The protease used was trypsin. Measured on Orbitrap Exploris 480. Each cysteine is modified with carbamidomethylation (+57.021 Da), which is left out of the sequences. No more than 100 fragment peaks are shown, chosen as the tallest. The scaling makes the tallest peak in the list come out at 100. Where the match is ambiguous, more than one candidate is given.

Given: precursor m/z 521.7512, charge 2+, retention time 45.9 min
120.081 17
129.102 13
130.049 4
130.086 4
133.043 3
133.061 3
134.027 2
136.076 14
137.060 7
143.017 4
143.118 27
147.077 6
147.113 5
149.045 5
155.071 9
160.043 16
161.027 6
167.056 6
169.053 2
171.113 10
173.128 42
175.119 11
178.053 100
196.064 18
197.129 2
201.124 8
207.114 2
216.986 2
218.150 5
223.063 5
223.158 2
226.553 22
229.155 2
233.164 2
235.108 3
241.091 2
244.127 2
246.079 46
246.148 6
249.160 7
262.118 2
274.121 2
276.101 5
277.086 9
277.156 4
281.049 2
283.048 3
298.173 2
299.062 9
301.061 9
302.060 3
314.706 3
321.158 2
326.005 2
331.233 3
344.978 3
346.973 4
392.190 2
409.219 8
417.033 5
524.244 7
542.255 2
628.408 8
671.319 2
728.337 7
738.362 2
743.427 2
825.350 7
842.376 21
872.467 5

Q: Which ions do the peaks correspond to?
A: {"y1": 175.119, "y3": 409.219, "y4": 524.244, "y5": 671.319, "y6": 728.337, "y7": 842.376, "b2": 201.124, "y3-NH3": 392.190, "y7-NH3": 825.350, "a2": 173.128, "immonium F": 120.081, "immonium Y": 136.076}

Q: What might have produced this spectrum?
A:
* SINGFDYAR [very strong, 99%]

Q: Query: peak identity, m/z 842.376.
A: At m/z 842.376: y7, corresponding to the last 7 residues (NGFDYAR), charge 1+.

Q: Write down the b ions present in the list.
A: b2.

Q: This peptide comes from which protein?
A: pullulanase (pulA, A0ABX5QSC7), residues 726 to 734.